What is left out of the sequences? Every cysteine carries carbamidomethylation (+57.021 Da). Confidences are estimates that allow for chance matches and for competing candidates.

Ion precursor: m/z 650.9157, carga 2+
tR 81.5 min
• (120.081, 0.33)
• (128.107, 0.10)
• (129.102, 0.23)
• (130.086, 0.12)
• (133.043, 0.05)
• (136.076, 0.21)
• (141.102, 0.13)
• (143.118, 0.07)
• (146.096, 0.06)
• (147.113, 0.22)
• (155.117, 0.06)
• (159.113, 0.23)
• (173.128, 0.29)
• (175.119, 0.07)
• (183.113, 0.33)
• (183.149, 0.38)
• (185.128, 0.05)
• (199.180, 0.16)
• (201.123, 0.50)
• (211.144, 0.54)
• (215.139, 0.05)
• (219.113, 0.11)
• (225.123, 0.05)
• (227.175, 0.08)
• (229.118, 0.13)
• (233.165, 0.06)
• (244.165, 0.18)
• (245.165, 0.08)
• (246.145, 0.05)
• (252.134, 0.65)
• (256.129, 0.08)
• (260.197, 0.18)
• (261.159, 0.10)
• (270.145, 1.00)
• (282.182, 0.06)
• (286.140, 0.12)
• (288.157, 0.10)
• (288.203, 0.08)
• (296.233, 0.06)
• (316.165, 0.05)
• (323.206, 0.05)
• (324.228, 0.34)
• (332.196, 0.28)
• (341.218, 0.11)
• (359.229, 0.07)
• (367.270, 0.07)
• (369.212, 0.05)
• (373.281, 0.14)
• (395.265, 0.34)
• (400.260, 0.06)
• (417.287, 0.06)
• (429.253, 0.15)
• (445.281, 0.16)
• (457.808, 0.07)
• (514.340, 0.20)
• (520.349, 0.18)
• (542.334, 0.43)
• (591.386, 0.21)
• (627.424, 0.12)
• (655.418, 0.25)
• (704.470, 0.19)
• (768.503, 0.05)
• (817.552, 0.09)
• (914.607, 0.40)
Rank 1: ISSVPLIAFLLK - 99%
Elemental formula: C64H109N13O15; Share of listed intensity explained: 69%; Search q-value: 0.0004; From protein: CDP-alcohol phosphatidyltransferase family protein (TDE_2669, Q73JA6); Position in protein: 82-93; Species: Treponema denticola; Stretches of unproven order: I1-S2
Fragment annotation:
270.145	b3-H2O
211.144	internal PL
201.123	b2
542.334	internal PLIAF
914.607	y8
183.149	internal PL-CO
395.265	internal PLIA
324.228	internal PLI
120.081	imm(F)
183.113	b2-H2O
173.128	a2
332.196	internal IAF
655.418	internal PLIAFL
129.102	y1-H2O
147.113	y1
591.386	y5
704.470	y6
260.197	y2
520.349	y4
445.281	internal LIAF
199.180	internal LI-CO
373.281	y3
130.086	y1-NH3
219.113	internal AF
261.159	internal FL
288.157	b3
817.552	y7
227.175	internal LI
457.808	y8++
233.165	internal FL-CO
369.212	b4-H2O
185.128	internal IA

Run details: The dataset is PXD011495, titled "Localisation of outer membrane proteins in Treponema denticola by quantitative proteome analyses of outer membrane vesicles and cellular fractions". Source organism: Treponema denticola ATCC 35405. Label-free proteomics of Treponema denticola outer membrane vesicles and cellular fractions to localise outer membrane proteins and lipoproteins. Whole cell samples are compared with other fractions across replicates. Recorded for this sample: strain: ATCC 35405. Digestion enzyme: trypsin. Measured on Q Exactive.